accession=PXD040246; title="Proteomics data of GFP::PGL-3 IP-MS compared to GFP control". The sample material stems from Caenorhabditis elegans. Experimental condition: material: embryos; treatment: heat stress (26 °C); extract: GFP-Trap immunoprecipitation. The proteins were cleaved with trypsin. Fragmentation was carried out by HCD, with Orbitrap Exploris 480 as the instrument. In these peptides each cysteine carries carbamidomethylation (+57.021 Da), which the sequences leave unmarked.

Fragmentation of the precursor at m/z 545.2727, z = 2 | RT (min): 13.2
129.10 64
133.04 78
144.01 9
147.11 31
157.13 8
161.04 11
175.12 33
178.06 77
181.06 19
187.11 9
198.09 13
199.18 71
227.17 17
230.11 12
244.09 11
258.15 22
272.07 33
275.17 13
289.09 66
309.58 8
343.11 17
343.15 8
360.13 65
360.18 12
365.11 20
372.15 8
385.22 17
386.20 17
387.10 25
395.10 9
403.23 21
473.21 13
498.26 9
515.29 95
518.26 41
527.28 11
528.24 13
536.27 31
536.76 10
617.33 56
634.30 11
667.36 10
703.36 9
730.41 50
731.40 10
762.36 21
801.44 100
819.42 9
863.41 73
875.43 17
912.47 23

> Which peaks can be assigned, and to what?
147.11 [y1 +K]; 275.17 [y2 +Q]; 403.23 [y3 +Q]; 518.26 [y4 +D]; 617.33 [y5 +V]; 730.41 [y6 +L]; 801.44 [y7 +A]; 289.09 [b2 +CQ]; 360.13 [b3 +A]; 129.10 [y1-H2O]; 258.15 [y2-NH3]; 385.22 [y3-H2O]; 386.20 [y3-NH3]; 912.47 [y8-NH3]; 272.07 [b2-NH3]; 343.11 [b3-NH3]; 133.04 [a1]; 536.27 [precursor-H2O^2]; 536.76 [precursor-NH3^2]; 244.09 [DQ internal]; 372.15 [DQQ internal]

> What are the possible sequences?
CQALVDQQK
Probability correct: 0.99